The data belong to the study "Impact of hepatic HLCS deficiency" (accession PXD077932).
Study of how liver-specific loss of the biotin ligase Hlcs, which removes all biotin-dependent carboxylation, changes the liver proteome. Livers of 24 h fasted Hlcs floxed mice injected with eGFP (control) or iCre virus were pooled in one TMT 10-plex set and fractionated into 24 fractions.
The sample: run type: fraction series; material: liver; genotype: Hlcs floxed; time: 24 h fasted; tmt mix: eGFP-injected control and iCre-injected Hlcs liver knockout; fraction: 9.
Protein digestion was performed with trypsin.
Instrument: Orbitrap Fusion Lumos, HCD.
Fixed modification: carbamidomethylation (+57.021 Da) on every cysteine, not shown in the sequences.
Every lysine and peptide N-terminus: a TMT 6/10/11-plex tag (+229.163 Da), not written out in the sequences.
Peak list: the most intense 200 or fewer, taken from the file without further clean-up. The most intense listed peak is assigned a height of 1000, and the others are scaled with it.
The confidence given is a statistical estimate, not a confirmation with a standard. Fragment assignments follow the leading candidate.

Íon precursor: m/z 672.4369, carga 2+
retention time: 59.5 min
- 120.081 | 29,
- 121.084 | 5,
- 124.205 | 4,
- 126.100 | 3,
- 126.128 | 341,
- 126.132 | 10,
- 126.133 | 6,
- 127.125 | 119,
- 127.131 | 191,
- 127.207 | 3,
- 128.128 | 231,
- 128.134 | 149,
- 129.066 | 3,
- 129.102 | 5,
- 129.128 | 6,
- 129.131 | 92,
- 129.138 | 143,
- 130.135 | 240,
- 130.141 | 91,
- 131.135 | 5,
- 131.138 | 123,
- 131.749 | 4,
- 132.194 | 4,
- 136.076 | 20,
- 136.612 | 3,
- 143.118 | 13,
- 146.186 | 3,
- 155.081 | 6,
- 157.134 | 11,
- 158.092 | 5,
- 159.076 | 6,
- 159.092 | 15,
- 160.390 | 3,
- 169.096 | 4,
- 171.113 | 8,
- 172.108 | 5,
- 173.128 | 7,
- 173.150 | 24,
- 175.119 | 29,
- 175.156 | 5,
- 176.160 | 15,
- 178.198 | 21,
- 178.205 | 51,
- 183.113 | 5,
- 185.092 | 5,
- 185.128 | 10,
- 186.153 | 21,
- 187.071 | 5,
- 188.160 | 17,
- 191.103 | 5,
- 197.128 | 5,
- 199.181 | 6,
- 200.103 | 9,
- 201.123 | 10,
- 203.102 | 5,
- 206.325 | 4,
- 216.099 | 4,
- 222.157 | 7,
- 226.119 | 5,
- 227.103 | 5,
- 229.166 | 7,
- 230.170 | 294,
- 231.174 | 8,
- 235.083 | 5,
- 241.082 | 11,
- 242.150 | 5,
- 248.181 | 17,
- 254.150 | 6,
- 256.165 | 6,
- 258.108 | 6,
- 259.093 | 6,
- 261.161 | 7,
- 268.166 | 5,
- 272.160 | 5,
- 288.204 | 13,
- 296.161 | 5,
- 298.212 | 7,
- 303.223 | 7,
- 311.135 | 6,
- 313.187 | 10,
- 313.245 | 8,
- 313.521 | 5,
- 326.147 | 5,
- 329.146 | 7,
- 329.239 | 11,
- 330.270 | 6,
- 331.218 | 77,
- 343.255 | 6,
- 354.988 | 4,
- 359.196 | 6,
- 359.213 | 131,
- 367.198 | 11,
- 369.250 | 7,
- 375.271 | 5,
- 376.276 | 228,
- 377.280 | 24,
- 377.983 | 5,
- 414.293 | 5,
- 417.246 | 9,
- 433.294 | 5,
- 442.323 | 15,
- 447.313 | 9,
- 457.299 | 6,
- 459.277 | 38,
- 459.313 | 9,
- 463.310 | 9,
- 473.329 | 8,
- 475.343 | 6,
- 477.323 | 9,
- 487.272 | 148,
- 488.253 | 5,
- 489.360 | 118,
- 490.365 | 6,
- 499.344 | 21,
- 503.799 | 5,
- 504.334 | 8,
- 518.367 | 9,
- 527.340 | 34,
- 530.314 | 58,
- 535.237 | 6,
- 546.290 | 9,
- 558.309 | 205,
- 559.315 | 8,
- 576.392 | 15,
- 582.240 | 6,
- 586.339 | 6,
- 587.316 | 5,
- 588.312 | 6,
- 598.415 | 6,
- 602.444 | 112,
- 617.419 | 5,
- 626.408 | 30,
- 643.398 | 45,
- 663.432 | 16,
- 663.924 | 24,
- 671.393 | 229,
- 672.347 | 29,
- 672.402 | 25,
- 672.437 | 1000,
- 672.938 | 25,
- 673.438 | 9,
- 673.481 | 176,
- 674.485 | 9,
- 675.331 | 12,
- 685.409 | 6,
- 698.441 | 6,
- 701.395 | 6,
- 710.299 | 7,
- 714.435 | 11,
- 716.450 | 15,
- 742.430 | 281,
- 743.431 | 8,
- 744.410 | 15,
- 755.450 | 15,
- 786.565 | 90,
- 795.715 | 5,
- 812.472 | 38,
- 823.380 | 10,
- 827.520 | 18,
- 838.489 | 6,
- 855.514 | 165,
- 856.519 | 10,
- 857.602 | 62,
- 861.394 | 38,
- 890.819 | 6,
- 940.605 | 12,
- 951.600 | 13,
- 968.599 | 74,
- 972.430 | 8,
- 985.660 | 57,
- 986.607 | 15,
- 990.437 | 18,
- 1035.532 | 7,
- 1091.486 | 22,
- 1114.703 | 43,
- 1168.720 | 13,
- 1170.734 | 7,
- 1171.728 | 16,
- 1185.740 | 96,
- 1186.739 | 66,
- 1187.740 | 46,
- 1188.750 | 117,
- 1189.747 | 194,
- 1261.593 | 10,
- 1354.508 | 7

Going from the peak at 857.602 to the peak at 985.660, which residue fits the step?
Gap: 128.058 | Match: glutamine (Q) | Residue mass: 128.059

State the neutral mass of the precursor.
Mass (neutral) 1342.859 Da, computed as (m/z − 1.00728) × 2.

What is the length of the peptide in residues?
8 residues in total.

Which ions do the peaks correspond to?
reporter at 126.13 | reporter at 126.13 | reporter at 126.13 | reporter at 127.13 | reporter at 127.13 | reporter at 128.13 | reporter at 128.13 | reporter at 129.13 | reporter at 129.13 | reporter at 129.14 | reporter at 130.14 | reporter at 130.14 | reporter at 131.14 | reporter at 131.14 | int(AI-CO) at 157.13 | int(QA-CO) at 172.11 | int(AI) at 185.13 | int(QA) at 200.10 | whole tag at 230.17 | whole tag isotope at 231.17 | int(AIA) at 256.17 | int(IAL) at 298.21 | int(QAI) at 313.19 | a1 at 331.22 | b1 at 359.21 | int(AIAL) at 369.25 | y1 at 376.28 | y1 isotope at 377.28 | a2 at 459.28 | b2 at 487.27 | y2 at 489.36 | y2 isotope at 490.37 | a3 at 530.31 | b3 at 558.31 | b3 isotope at 559.32 | y3 at 602.44 | prec-H2O++ at 663.43 | prec-NH3++ at 663.92 | prec++ at 672.44 | prec++ isotope at 672.94 | prec++ 2nd isotope at 673.44 | a5 at 714.44 | b5 at 742.43 | b5 isotope at 743.43 | y5 at 786.57 | a6 at 827.52 | b6-NH3 at 838.49 | b6 at 855.51 | b6 isotope at 856.52 | y6 at 857.60 | a7 at 940.61 | b7 at 968.60 | y7 at 985.66

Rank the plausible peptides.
{"EQAIALLK": "high"}

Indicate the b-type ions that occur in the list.
b1, b2, b3, b5, b6 and b7.

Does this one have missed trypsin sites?
No.

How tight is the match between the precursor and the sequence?
From the calculated m/z, 672.4368, an error of +0.2 ppm follows.

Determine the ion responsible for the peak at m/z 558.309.
The signal at m/z 558.309 is annotated b3: the first 3 residues (EQA), charge 1+.